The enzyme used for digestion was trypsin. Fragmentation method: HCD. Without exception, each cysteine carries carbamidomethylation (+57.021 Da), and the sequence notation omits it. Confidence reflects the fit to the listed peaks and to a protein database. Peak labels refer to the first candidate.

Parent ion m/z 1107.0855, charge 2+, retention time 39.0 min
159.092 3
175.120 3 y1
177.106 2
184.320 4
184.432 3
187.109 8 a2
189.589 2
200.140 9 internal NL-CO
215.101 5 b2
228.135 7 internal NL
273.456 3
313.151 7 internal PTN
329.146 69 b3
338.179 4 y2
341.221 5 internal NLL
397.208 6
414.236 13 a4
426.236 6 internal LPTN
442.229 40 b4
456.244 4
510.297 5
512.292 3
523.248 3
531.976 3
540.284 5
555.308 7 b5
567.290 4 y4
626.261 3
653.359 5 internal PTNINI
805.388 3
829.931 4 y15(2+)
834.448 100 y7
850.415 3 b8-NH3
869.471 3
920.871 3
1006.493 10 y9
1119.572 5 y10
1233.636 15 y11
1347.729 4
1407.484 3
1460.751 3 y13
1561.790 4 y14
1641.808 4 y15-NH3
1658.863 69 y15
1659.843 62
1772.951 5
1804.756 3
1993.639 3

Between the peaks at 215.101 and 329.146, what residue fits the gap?
Taking the difference yields 114.045, in agreement with asparagine (N), residue mass 114.043.

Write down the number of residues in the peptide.
20 residues.

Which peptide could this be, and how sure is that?
- DVNLLPTNINIGDPGITQYR (confidence 99%)

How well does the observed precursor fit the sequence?
The calculated m/z comes out at 1107.0817, for an error of +3.5 ppm.

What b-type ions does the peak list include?
b2, b3, b4 and b5.